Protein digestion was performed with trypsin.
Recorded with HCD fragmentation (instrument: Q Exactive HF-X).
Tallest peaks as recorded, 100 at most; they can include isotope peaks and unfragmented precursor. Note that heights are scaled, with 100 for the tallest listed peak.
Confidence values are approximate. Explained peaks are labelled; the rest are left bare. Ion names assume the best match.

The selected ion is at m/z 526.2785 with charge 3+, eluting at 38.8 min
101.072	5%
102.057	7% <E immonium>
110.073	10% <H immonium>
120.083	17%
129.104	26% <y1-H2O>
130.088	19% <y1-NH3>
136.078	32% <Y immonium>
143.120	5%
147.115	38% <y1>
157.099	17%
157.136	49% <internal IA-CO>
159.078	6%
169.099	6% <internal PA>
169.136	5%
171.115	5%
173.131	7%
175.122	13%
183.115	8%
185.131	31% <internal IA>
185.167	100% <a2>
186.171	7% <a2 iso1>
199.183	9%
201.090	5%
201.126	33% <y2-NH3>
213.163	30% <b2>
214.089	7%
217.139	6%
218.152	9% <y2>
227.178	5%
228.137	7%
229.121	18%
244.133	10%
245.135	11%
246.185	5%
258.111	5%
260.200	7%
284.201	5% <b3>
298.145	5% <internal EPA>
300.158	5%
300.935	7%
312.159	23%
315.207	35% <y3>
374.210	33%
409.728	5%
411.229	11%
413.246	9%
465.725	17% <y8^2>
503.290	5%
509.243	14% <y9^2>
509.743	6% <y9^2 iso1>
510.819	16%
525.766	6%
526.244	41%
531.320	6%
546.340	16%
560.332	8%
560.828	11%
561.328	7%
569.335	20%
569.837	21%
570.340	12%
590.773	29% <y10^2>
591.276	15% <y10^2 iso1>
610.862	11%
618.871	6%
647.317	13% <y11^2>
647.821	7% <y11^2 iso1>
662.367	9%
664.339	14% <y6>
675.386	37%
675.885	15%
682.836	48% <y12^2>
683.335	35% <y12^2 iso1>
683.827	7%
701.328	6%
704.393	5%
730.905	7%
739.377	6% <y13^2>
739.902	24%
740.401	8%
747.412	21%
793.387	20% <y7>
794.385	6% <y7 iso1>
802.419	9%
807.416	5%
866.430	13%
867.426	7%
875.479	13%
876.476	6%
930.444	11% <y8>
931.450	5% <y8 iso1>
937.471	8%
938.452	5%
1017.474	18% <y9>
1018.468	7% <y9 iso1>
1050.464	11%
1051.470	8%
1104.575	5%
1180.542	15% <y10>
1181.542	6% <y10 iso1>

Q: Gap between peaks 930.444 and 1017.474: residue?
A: Difference 87.030, in line with serine (S) (residue mass 87.032).

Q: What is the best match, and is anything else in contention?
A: VIAIYSHEGYEPAK (0.99)